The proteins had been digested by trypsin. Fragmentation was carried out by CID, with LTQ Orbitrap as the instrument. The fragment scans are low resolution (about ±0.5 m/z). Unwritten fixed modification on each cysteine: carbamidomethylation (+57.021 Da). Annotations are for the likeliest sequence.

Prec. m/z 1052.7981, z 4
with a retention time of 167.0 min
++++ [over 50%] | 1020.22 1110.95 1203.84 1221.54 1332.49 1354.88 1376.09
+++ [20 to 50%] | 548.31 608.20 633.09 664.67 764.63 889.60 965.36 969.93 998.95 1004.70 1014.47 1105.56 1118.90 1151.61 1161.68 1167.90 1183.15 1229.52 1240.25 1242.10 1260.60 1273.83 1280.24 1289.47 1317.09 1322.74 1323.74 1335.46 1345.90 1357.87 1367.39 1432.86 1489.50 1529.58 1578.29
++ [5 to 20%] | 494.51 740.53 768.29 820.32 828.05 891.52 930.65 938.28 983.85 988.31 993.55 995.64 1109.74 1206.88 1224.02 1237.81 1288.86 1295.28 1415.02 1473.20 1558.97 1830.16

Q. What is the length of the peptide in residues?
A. 39 residues in total.

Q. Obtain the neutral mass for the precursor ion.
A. The value is 4207.163 Da, the product of (m/z − 1.00728) and 4.

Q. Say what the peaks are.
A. y5+ = 548.31, y11++ = 633.09, y8+ = 891.52, b9+ = 965.36, y9+ = 1004.70, y19++ = 1110.95, y10+ = 1151.61, y21++ = 1203.84, b24++ = 1237.81, b35+++ = 1240.25, y22++ = 1260.60, b36+++ = 1273.83, y23++ = 1288.86, b37+++ = 1317.09, y24++ = 1332.49, b13+ = 1345.90, b38+++ = 1354.88, y25++ = 1376.09, b28++ = 1473.20, b29++ or y28-H2O++ = 1529.58

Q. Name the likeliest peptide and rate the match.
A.
#1 AVDHINTTIAPVLISSGLSVVEQEKLDNLM(+15.99)LDLDGTENK (prob. 0.99)

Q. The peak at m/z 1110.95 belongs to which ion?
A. The m/z 1110.95 peak is y19++, meaning the last 19 residues (VEQEKLDNLMLDLDGTENK), charge 2+.